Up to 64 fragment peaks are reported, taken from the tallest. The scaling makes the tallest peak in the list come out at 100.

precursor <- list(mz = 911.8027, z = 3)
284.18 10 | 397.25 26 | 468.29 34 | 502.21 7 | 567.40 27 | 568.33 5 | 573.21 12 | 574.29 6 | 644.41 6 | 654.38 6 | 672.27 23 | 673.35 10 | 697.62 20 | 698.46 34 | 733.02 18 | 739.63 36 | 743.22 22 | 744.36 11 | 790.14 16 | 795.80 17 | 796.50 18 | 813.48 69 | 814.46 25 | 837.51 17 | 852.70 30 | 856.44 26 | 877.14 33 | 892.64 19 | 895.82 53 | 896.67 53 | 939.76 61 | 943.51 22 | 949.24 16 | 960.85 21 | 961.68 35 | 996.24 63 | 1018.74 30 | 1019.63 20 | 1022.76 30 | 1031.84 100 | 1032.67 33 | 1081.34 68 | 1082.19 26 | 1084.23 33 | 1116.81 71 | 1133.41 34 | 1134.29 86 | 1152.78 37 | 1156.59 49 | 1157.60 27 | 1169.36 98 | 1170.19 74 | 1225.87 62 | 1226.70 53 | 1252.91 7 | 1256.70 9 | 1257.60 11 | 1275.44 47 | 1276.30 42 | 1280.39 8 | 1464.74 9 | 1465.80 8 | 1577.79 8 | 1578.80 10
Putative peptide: DDEAAAVALSSLIHALDDLDMVAIVR[+10.0083], 0.99
Mass error: -2.5 ppm
Matched intensity: 69%
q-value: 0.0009
From protein: X-ray repair cross-complementing protein 5 (XRCC5, P13010)
Residues: 369-394
Protein's organism: Homo sapiens
Measured neutral mass: 2732.386 Da
Stretches of unproven order: D1-A5, D17-L19
Assigned peaks: 284.18 -> y2; 397.25 -> y3; 468.29 -> y4; 502.21 -> b5; 567.40 -> y5; 568.33 -> y5 M+1; 573.21 -> b6; 574.29 -> b6 M+1; 644.41 -> a7; 654.38 -> b7-H2O; 672.27 -> b7; 673.35 -> b7 M+1; 697.62 -> b14^2; 698.46 -> y6; 733.02 -> b15^2; 739.63 -> y13^2; 743.22 -> b8; 744.36 -> b8 M+1; 795.80 -> y14^2; 813.48 -> y7; 814.46 -> y7 M+1; 852.70 -> y15^2; 856.44 -> b9; 895.82 -> y16^2 or b18-H2O^2; 939.76 -> y17^2; 943.51 -> b10; 960.85 -> b19^2; 996.24 -> y18^2; 1018.74 -> b20^2; 1022.76 -> y19-H2O^2; 1031.84 -> y19^2; 1081.34 -> y20^2; 1084.23 -> b21^2; 1116.81 -> y21^2; 1133.41 -> b22^2; 1156.59 -> y10; 1157.60 -> y10 M+1; 1169.36 -> b23^2; 1225.87 -> b24^2; 1256.70 -> b13; 1275.44 -> b25^2; 1464.74 -> b15; 1465.80 -> b15 M+1; 1577.79 -> b16

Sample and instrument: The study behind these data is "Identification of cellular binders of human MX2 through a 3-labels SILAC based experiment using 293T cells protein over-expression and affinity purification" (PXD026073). Organism of origin: Homo sapiens. Sample details: strain: 293T; material: cell lysate; extract: streptavidin affinity purification. Proteins were cut into peptides with trypsin. Acquisition instrument: LTQ Orbitrap Velos. The fragment scans are low resolution (about ±0.5 m/z).